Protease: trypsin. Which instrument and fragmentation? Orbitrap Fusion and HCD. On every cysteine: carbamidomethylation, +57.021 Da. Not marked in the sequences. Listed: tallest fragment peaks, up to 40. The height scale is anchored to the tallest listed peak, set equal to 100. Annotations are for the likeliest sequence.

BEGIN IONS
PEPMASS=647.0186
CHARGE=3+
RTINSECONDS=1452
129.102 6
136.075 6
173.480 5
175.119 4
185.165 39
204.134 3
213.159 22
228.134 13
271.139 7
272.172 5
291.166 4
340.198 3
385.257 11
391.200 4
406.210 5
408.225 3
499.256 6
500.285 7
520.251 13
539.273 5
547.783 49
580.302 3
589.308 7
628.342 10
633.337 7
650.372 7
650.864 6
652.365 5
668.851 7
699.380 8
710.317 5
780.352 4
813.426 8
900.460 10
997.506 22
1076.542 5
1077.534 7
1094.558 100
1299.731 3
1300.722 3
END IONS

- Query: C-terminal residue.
  Arginine, symbol R.

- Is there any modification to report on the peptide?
  Affirmative: a diglycine remnant of ubiquitin on K6.

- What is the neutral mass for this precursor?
  1938.034 Da, where the mass equals 3 times (m/z − 1.00728).

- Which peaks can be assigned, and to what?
  * 175.119 = y1 +R
* 272.172 = y2 +P
* 385.257 = y3 +L
* 500.285 = y4 +D
* 628.342 = y5 +Q
* 699.380 = y6 +A
* 813.426 = y7 +N
* 900.460 = y8 +S
* 997.506 = y9 +P
* 499.256 = y9++
* 1094.558 = y10 +P
* 547.783 = y10++
* 668.851 = y11++ +K[GG]
* 213.159 = b2 +LV
* 1076.542 = y10-H2O
* 1077.534 = y10-NH3
* 539.273 = y10-NH3++
* 185.165 = a2
* 228.134 = int LN
* 340.198 = int K[GG]P
* 391.200 = int LNY
* 406.210 = int YK[GG]
* 520.251 = int NYK[GG]
* 633.337 = int LNYK[GG]
* 136.075 = immonium Y

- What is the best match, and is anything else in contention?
  - LVLNYK[GG]PPSNAQDLPR (near certain, 99%)